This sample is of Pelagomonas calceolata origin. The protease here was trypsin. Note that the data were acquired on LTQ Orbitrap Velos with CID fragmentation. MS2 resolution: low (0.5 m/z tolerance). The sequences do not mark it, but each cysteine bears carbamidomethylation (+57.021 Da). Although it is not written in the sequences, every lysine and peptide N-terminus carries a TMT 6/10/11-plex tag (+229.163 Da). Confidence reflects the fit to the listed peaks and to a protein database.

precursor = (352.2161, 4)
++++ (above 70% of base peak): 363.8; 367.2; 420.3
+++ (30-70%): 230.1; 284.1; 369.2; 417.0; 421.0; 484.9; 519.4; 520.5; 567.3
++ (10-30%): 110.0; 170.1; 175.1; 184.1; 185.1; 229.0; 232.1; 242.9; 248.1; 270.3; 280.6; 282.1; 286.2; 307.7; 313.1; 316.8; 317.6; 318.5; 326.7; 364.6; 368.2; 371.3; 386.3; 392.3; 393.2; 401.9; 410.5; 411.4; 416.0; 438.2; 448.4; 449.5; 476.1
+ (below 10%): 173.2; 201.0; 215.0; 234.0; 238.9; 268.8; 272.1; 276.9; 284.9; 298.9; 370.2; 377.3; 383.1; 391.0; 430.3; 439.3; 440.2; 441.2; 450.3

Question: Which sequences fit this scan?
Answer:
1. HAEIKHGR	0.99

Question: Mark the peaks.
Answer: 420.3 -> y_5²⁺, 363.8 -> y_4²⁺, 367.2 -> b_1, 484.9 -> y_6²⁺, 369.2 -> y_3, 284.1 -> b_3²⁺, 520.5 -> y_7²⁺, 519.4 -> b_5²⁺, 567.3 -> b_3, 232.1 -> y_2, 175.1 -> y_1, 184.1 -> b_1²⁺, 438.2 -> b_2, 368.2 -> b_1 iso1, 110.0 -> imm H, 370.2 -> y_3 iso1, 215.0 -> y_2-NH3

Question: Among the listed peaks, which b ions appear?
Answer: b1, b2, b3 and b5.

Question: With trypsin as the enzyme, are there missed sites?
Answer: Missed cleavage count: 1; located after K5.

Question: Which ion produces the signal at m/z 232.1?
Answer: The annotation at m/z 232.1 is y_2, which stands for the last 2 residues (GR), charge 1+.

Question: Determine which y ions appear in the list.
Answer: y1, y2, y3, y4, y5, y6 and y7.